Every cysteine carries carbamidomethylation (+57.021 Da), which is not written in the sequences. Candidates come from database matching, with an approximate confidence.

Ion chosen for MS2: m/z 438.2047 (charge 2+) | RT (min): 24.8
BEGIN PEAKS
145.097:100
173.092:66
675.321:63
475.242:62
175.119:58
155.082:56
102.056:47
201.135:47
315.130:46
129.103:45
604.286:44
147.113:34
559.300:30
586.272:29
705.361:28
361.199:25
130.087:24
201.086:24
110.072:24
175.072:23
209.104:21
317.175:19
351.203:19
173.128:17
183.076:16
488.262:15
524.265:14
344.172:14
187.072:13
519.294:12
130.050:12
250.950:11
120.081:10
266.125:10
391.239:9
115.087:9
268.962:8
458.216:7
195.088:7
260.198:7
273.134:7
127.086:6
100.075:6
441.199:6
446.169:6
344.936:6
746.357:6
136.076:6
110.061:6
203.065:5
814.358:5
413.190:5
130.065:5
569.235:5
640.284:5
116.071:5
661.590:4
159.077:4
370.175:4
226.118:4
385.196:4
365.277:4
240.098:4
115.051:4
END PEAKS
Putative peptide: EAAENWR, 99%
Formula: C37H54N12O13; Matched intensity: 41%; Bonds covered: 6 of 6; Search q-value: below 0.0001
Fragment matches:
* 102.056 = a1+
* 173.092 = a2+
* 175.119 = y1+
* 183.076 = b2-H2O+
* 201.086 = b2+
* 315.130 = internal AEN
* 344.172 = y2-NH3+
* 361.199 = y2+
* 458.216 = y3-NH3+
* 475.242 = y3+
* 586.272 = y4-H2O+
* 604.286 = y4+
* 675.321 = y5+
* 746.357 = y6+

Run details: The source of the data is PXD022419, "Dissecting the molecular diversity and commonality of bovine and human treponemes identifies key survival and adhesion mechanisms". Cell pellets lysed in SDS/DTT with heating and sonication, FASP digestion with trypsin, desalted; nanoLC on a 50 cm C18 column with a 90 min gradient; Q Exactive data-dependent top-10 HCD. Recorded for this sample: material: cell pellet. Proteins were digested with trypsin. Data were collected on Q Exactive.